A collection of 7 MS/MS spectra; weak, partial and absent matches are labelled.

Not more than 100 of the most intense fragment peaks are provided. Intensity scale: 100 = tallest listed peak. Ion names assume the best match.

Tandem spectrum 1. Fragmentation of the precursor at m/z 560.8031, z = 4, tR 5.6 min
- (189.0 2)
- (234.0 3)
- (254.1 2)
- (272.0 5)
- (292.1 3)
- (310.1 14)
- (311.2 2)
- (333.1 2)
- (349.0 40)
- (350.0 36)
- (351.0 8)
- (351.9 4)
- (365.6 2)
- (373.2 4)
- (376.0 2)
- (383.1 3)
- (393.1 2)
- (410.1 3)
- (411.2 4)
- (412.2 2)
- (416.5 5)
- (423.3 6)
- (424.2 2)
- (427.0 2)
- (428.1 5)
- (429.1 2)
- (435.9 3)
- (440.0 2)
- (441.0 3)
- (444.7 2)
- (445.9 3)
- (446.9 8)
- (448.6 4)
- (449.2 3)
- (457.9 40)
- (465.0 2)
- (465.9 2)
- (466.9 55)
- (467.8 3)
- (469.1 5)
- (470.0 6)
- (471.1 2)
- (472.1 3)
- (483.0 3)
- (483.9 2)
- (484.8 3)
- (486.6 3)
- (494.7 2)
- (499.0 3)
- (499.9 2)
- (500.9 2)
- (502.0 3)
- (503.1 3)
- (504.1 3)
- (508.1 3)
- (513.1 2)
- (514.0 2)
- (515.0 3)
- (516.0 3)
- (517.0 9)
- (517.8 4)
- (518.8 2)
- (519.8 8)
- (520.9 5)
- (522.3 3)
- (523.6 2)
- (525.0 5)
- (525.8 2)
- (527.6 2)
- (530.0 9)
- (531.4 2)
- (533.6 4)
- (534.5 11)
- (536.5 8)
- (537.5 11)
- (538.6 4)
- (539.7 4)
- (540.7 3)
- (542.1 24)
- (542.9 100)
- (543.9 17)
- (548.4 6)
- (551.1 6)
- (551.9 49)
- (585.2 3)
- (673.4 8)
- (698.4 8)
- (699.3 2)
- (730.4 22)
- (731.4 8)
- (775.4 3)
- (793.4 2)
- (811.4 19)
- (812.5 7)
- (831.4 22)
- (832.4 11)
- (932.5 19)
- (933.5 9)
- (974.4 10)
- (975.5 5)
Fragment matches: [(673.4, "y6+"), (536.5, "y10++"), (811.4, "y14++"), (551.9, "b15+++"), (310.1, "b6++ or b4-NH3+")]
Best match: SAPAYKM[Oxidation]QFKNNVASLVINK via the M+1 peak
Match probability: 90%
Lower-ranked matches: none close
Calculated monoisotopic mass: 2238.1831 Da; Share of listed intensity explained: 12%; Backbone bonds with an ion: 4 of 19; Protein match: Titin (Ttn, A2ASS6); Observed mass: 2239.183 Da (M+1 peak)

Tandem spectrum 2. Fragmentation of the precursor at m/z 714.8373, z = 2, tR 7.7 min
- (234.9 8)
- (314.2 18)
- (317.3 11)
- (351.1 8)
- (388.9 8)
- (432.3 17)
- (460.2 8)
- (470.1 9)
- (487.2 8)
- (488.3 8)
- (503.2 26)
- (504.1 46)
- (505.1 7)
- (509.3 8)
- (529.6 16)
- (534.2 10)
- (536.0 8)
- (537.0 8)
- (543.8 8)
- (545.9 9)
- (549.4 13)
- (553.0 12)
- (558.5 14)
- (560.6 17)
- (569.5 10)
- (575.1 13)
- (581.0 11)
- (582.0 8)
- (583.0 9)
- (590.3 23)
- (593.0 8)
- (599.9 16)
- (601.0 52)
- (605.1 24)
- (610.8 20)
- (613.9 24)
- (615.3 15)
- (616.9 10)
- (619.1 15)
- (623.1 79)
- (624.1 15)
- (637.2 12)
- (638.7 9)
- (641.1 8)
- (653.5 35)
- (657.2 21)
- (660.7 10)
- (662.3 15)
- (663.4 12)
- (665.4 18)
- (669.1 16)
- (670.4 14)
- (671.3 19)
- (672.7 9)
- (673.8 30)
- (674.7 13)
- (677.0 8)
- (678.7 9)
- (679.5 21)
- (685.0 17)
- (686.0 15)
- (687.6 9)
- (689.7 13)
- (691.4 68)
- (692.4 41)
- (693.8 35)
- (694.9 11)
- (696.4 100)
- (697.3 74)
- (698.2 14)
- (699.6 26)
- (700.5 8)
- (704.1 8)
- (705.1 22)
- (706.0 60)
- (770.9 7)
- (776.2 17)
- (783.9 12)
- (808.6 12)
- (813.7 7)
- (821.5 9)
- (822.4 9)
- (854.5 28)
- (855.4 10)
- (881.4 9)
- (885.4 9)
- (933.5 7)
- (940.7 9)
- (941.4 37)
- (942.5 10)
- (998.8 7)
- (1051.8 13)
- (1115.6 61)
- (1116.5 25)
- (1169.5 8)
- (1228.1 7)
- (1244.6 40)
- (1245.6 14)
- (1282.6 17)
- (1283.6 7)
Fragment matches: [(317.3, "y3+"), (432.3, "y4+"), (503.2, "y5+"), (590.3, "y6+"), (691.4, "y7+"), (854.5, "y8+"), (941.4, "y9+"), (1115.6, "y10+"), (558.5, "y10++"), (1244.6, "y11+"), (623.1, "y11++"), (679.5, "y12++"), (314.2, "b3+"), (575.1, "b5+"), (1169.5, "b11+"), (1282.6, "b12+"), (470.1, "b4-H2O+"), (821.5, "b7-H2O+"), (460.2, "a4+"), (706.0, "parent-H2O++"), (855.4, "y8+ isotope"), (942.5, "y9+ isotope"), (1116.5, "y10+ isotope"), (1245.6, "y11+ isotope"), (1283.6, "b12+ isotope")]
Best match: AIEC[Propionamide]SYTSADGLK
Match probability: 90%
Lower-ranked matches: none close
Calculated monoisotopic mass: 1427.6602 Da; Share of listed intensity explained: 34%; Backbone bonds with an ion: 12 of 12; Protein match: 7-dehydrocholesterol reductase (Dhcr7, O88455); Observed mass: 1427.660 Da

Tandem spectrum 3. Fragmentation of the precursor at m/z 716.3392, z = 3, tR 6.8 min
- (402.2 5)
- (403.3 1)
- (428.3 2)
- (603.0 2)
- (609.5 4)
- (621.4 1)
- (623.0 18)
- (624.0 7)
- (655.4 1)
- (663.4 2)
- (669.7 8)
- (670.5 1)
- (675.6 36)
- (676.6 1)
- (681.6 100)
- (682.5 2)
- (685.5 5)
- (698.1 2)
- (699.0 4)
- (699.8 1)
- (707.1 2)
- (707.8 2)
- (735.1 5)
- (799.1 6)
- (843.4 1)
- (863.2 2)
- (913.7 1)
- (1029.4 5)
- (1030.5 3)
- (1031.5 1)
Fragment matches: -
Best match: no reliable match
Observed mass: 2145.996 Da

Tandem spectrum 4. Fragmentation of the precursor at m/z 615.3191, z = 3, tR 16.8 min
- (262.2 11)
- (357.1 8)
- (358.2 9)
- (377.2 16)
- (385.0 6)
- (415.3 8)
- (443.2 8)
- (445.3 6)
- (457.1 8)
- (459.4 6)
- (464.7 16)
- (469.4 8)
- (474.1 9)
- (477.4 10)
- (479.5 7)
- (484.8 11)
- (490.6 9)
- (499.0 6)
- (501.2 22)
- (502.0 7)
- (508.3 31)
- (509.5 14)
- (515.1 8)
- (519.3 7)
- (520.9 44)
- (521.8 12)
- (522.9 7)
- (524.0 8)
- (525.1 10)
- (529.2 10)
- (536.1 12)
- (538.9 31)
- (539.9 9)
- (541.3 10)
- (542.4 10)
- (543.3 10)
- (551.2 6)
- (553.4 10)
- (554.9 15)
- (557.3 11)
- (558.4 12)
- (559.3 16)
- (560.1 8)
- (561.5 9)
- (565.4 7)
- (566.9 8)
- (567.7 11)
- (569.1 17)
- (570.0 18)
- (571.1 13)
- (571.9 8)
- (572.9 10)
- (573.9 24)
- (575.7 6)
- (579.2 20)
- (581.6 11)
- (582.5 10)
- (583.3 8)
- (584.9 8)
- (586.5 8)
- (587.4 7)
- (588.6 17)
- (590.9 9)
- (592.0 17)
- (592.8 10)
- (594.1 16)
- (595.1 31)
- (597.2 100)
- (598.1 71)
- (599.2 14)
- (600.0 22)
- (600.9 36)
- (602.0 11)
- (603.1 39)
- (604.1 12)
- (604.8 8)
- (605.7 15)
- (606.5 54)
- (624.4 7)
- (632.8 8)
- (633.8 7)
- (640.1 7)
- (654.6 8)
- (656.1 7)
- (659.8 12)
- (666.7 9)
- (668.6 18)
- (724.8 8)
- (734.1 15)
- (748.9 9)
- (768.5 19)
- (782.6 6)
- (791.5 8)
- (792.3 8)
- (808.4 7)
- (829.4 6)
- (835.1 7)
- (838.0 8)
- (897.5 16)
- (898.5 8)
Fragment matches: [(262.2, "y2+"), (377.2, "y3+"), (508.3, "y4+"), (768.5, "y6+"), (897.5, "y7+"), (499.0, "y8++"), (561.5, "b5+"), (474.1, "b10++"), (668.6, "b13++"), (734.1, "b14++"), (791.5, "b15++"), (835.1, "b16++"), (603.1, "b12-H2O++"), (509.5, "y4+ isotope"), (898.5, "y7+ isotope")]
Best match: AVKYVGAGTVEFIMDSR via the M+1 peak
Match probability: 95%
Lower-ranked matches: none close
Calculated monoisotopic mass: 1841.9346 Da; Share of listed intensity explained: 16%; Backbone bonds with an ion: 8 of 16; Protein match: Methylcrotonoyl-CoA carboxylase subunit alpha, mitochondrial (Mccc1, Q99MR8); Observed mass: 1842.935 Da (M+1 peak)

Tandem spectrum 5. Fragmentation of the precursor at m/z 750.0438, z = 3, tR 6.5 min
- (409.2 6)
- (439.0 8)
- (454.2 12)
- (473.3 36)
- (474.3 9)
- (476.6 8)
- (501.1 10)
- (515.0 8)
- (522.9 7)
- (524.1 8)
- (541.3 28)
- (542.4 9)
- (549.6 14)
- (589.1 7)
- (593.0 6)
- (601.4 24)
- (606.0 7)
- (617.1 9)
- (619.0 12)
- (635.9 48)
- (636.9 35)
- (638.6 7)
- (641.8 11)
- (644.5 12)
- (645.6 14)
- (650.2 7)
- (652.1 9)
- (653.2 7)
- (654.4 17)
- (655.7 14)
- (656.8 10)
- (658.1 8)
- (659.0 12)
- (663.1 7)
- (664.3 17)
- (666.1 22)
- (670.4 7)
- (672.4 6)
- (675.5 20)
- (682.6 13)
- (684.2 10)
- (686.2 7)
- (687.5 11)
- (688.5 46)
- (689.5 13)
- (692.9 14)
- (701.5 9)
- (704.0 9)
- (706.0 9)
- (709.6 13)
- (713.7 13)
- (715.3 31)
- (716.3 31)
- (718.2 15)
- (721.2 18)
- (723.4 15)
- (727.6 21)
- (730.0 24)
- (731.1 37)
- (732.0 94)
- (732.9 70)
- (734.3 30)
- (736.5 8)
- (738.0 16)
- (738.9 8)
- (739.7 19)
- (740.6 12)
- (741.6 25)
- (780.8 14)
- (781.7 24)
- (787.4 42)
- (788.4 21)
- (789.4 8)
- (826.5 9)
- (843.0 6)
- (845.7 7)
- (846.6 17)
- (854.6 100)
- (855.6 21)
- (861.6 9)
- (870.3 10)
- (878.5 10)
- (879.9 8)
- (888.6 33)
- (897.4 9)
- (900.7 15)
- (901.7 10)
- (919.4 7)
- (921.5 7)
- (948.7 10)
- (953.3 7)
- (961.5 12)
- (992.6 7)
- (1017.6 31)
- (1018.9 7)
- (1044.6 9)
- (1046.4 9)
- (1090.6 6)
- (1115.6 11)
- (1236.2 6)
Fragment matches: [(473.3, "y4+"), (601.4, "y5+"), (688.5, "y6+"), (787.4, "y7+"), (1044.6, "y10+"), (522.9, "y10++"), (644.5, "y12++"), (854.6, "y16++"), (541.3, "b5+"), (961.5, "b9+"), (888.6, "b17++"), (670.4, "y6-H2O+"), (474.3, "y4+ isotope"), (542.4, "b5+ isotope"), (689.5, "y6+ isotope"), (788.4, "y7+ isotope")]
Best match: SKPVEPPPEQN[Deamidated]GSIVSQPNSR
Match probability: 55%
Lower-ranked matches: SKPVEPPPEQ[Deamidated]NGSIVSQPNSR (45%)
The peaks do not settle the modification site.
Protein match: Synaptosomal-associated protein 29 (Snap29, Q9ERB0); Observed mass: 2247.110 Da

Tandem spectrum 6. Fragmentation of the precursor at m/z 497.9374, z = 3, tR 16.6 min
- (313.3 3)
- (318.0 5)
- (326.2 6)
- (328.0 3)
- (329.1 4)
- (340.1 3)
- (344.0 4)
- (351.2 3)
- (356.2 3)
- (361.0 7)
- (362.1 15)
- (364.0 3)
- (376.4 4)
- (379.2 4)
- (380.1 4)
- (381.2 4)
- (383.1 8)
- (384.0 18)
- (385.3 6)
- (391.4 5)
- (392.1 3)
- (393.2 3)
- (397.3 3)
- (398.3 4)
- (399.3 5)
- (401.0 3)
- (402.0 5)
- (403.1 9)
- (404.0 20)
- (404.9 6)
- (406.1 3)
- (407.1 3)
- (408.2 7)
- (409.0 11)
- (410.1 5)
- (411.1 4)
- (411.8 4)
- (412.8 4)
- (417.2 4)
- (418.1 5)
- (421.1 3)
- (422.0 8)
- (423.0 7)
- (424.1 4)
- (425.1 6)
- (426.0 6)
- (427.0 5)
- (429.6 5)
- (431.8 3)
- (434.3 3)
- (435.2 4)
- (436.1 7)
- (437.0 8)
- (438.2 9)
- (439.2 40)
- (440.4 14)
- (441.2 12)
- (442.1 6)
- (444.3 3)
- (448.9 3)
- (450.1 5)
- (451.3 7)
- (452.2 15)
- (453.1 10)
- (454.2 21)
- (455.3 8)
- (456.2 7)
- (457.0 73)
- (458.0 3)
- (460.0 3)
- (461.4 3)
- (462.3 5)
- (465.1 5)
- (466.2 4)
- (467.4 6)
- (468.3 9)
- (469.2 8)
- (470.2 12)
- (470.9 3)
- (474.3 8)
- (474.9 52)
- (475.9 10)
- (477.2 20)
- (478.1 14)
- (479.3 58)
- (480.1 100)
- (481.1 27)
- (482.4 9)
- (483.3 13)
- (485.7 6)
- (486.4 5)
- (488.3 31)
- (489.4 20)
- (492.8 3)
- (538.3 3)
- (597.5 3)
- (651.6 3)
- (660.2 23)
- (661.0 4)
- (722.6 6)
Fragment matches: [(362.1, "y6++"), (660.2, "y11++"), (399.3, "b4+"), (477.2, "b9++")]
Best match: ATPEEIQALMFLK via the M+1 peak
Match probability: 30%
Lower-ranked matches: none close
Observed mass: 1490.790 Da (M+1 peak)

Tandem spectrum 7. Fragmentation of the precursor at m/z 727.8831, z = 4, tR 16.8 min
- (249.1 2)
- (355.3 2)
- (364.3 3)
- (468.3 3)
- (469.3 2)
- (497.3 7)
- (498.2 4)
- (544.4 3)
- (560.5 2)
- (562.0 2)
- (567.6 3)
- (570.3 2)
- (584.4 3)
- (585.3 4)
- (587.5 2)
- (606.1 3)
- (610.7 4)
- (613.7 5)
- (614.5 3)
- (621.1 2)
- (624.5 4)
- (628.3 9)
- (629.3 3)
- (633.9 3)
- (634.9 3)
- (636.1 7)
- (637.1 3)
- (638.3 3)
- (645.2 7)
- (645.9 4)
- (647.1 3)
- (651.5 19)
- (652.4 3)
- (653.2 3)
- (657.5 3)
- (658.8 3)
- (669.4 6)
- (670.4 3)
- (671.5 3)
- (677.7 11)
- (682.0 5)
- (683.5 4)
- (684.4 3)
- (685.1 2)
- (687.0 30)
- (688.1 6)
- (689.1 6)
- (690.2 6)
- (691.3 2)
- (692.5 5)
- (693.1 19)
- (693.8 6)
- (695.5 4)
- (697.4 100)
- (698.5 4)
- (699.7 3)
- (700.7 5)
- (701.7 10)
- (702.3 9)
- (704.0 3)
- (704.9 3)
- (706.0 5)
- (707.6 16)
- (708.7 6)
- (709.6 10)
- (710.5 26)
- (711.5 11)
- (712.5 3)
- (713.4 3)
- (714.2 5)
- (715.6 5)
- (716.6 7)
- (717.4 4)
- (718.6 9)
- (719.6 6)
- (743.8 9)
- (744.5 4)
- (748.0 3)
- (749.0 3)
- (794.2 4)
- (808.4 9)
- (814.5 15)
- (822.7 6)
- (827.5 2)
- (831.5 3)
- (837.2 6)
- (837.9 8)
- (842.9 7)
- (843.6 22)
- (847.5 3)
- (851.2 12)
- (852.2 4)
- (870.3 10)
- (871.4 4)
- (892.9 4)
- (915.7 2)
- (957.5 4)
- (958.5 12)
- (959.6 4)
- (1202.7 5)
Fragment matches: -
Best match: unidentified
Observed mass: 2907.503 Da

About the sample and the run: The origin of the sample is Mus musculus. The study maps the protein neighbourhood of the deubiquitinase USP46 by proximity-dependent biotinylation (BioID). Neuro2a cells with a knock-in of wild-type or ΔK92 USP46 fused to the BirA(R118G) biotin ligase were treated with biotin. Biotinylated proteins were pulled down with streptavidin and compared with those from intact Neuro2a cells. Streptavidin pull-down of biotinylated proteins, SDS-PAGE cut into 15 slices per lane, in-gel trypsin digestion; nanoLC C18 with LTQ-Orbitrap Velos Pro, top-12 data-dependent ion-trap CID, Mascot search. Digestion: trypsin. Expect fragment mass errors of up to 0.5 m/z.